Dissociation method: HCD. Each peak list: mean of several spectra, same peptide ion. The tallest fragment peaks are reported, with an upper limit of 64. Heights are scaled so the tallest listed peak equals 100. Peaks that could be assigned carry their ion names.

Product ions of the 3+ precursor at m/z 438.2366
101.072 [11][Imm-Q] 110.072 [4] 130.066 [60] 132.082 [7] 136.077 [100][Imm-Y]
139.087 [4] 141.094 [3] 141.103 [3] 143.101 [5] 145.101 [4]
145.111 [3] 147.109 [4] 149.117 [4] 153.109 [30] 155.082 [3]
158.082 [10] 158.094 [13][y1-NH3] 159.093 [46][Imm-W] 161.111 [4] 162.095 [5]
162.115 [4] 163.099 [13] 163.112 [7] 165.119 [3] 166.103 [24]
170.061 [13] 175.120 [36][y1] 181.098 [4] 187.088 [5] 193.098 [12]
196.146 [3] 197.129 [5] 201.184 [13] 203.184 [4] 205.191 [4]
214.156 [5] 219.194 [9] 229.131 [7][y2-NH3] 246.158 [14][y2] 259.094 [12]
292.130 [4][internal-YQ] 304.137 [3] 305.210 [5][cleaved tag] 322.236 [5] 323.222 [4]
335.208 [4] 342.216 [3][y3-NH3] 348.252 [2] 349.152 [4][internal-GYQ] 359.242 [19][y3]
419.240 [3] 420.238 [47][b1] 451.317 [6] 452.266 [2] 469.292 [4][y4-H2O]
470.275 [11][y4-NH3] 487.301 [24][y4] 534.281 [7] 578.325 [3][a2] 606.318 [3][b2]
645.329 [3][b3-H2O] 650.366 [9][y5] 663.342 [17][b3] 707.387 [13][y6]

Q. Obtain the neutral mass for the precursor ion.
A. By the relation M = (m/z − 1.00728) × 3, M is 1311.688 Da.

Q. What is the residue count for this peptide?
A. Residue count: 8.

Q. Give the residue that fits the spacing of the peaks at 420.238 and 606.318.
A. Subtraction gives 186.080, which matches the residue mass of tryptophan (W) (186.079).

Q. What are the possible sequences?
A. [iTRAQ8plex]-DWGYQLAR
Confidence: 0.99

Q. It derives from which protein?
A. Isocitrate dehydrogenase [NADP] (icd, P08200), residues 243 to 250.

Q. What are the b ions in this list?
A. b1, b2 and b3.